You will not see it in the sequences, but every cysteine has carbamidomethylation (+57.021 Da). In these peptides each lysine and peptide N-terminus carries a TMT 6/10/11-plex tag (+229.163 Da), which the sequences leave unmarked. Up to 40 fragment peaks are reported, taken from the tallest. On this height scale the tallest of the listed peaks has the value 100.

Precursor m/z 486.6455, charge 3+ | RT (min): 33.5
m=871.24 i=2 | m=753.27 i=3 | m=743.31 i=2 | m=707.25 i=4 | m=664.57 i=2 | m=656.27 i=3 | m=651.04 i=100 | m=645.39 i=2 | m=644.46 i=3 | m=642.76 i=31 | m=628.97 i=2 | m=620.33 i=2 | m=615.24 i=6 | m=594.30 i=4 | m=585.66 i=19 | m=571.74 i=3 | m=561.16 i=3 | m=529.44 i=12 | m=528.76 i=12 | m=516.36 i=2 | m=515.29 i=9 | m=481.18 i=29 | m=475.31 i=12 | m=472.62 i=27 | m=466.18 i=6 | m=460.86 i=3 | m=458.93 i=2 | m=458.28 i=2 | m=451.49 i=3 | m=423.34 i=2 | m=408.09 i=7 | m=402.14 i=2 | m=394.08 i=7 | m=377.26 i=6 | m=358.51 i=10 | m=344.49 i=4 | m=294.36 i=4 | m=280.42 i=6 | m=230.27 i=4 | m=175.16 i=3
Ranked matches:
1. KQVEILNR: confident
Modifications: only the fixed ones
Calculated mass: 1456.9131 Da
Intensity explained: 33%
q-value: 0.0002
Species: Homo sapiens
Observed mass: 1456.915 Da
Peak labels: 642.76 is b(7)^2, 472.62 is b(4)^2, 585.66 is b(6)^2, 528.76 is b(5)^2, 358.51 is b(2)^2, 515.29 is y(4), 294.36 is b(1)^2, 175.16 is y(1), 644.46 is y(5), 743.31 is y(6), 516.36 is y(4) isotope

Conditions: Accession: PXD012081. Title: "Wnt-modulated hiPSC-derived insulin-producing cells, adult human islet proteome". The sample was taken from Homo sapiens. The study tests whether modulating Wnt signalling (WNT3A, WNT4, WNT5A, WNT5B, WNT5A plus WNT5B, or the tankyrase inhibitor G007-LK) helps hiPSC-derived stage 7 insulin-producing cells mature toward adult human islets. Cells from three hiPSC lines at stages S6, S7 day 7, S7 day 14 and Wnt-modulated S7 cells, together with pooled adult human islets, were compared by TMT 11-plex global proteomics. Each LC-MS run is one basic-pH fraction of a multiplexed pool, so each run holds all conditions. Recorded for this sample: run type: fraction series; material: hiPSC-derived pancreatic endocrine cells and adult pancreatic islets (mixed in TMT pool); extract: basic pH reversed-phase peptide fraction. Proteins were proteolysed with trypsin. Instrument = Orbitrap Fusion; fragmentation = CID. Expect fragment mass errors of up to 0.5 m/z.